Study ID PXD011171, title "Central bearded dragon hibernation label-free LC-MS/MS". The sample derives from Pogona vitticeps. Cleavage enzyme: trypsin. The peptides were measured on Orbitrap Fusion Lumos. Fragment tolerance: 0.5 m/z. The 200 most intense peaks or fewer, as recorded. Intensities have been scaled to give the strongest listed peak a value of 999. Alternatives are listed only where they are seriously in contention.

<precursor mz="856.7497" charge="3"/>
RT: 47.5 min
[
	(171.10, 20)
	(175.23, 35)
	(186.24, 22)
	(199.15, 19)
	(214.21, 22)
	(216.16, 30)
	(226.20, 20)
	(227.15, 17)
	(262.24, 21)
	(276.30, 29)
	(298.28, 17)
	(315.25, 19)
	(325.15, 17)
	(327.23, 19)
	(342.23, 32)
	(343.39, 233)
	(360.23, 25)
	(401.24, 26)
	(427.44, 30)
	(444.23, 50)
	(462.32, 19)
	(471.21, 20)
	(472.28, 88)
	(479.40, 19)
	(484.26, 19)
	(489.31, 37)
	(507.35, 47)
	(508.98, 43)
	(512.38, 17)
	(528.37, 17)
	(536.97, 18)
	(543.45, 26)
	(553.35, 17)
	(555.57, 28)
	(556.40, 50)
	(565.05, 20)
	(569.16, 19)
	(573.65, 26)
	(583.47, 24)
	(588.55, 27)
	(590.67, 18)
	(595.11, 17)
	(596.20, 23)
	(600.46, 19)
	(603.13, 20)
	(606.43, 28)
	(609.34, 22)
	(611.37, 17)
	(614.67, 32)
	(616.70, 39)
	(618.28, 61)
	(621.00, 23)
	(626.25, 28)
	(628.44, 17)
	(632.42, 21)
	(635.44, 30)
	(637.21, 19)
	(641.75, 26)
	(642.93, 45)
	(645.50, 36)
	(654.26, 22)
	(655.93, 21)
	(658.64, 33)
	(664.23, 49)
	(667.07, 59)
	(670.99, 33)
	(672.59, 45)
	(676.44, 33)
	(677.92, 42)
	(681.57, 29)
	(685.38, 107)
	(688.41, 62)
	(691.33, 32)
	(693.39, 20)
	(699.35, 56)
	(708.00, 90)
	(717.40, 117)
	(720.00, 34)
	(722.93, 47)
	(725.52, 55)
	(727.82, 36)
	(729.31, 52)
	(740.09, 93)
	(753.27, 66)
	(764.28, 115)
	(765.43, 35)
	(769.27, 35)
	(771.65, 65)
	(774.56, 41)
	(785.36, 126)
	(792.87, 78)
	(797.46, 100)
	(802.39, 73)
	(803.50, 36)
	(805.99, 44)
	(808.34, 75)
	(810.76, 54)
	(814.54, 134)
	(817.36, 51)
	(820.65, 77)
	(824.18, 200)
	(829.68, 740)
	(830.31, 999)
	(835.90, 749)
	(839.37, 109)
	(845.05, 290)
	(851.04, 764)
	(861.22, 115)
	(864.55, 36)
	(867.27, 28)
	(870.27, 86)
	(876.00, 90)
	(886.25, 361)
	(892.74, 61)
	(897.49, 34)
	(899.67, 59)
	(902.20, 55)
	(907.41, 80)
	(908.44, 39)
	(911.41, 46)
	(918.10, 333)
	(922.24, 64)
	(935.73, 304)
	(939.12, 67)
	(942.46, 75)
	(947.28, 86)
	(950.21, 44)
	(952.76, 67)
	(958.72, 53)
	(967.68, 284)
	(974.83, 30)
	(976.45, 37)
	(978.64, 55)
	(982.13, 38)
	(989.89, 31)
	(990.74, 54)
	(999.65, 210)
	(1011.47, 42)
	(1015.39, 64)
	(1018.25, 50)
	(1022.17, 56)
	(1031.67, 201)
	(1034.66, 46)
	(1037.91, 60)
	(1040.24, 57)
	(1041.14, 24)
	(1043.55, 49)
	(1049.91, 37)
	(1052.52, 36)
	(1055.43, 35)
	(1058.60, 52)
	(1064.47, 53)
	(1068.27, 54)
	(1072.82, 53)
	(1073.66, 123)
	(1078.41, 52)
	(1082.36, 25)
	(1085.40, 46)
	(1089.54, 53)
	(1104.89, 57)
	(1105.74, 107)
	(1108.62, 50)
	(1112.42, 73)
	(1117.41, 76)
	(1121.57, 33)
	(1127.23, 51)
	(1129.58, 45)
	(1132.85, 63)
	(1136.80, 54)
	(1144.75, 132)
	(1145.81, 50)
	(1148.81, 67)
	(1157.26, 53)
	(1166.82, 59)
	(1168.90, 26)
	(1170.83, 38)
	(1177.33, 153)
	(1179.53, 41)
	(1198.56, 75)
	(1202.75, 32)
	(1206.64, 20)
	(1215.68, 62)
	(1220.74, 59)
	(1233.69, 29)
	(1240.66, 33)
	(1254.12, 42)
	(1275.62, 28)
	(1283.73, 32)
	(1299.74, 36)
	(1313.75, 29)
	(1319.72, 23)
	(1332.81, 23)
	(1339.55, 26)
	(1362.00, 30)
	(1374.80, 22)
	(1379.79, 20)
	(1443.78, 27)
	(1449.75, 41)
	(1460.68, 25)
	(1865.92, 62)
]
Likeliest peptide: QSGSFKVLQDM[Oxidation]VSEESDGRPVTR - 99%
Modified residues: oxidation on M11 | Formula: C106H174N32O40S | Error: -0.5 ppm | Intensity explained: 30% | Protein's organism: Pogona vitticeps | Precursor neutral mass: 2567.227 Da | Order not shown by the fragments: G3-S4, M11-D17, G18-R19, P20-V21
Fragment assignments:
* 830.31 = b8-NH3
* 851.04 = precursor-H2O+++
* 918.10 = y16++
* 967.68 = y17++
* 343.39 = y6++
* 1031.67 = y18++
* 1177.33 = y21++
* 814.54 = y22+++
* 785.36 = y21+++
* 1073.66 = b10-NH3
* 717.40 = b7-NH3
* 861.22 = y15++
* 685.38 = y6
* 797.46 = y14++
* 740.09 = y13++
* 876.00 = b16-H2O++
* 472.28 = y4
* 507.35 = b5
* 175.23 = y1
* 216.16 = b2
* 635.44 = b6
* 276.30 = y2
* 360.23 = b4